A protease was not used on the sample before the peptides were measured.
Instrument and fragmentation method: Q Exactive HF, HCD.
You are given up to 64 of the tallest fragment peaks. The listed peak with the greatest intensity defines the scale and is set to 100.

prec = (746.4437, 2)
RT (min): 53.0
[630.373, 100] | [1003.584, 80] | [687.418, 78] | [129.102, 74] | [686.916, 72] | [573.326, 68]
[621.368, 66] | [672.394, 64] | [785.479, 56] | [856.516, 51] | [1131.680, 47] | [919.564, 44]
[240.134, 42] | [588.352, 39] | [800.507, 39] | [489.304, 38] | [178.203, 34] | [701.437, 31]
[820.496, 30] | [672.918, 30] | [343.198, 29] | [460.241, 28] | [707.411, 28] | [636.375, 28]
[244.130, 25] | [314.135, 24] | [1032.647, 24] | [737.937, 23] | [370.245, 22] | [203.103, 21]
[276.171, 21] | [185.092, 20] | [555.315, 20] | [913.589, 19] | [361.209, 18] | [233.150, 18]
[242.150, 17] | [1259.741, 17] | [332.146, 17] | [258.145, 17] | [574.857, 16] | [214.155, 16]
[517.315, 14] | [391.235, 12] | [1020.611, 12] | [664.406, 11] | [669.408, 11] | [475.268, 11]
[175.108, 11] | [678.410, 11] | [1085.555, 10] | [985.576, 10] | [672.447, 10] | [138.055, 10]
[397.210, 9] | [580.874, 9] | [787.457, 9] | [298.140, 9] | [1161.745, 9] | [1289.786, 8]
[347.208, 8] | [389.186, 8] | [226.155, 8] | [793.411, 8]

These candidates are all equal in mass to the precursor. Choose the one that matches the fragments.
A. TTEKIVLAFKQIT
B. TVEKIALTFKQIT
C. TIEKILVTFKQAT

Option A. Matched b and y ions by option: 22 for A, 10 for B and 3 for C.

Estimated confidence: 99%
Peak identities: 233.15 -> y2, 361.21 -> y3, 489.30 -> y4, 636.38 -> y5, 707.41 -> y6, 820.50 -> y7, 919.56 -> y8, 1032.65 -> y9, 580.87 -> y10++, 1289.79 -> y11, 203.10 -> b2, 332.15 -> b3, 460.24 -> b4, 573.33 -> b5, 672.39 -> b6, 785.48 -> b7, 856.52 -> b8, 1003.58 -> b9, 1131.68 -> b10, 1259.74 -> b11, 630.37 -> b11++, 686.92 -> b12++, 343.20 -> y3-H2O, 185.09 -> b2-H2O, 314.14 -> b3-H2O, 555.32 -> b5-H2O, 985.58 -> b9-H2O, 621.37 -> b11-H2O++, 175.11 -> a2, 737.94 -> p-NH3++, 214.16 -> internal QI-CO, 240.13 -> internal EK-H2O, 242.15 -> internal QI, 258.15 -> internal EK, 276.17 -> internal FK, 347.21 -> internal AFK, 370.25 -> internal KQI, 475.27 -> internal AFKQ, 517.32 -> internal FKQI, 687.42 -> b12++ M+1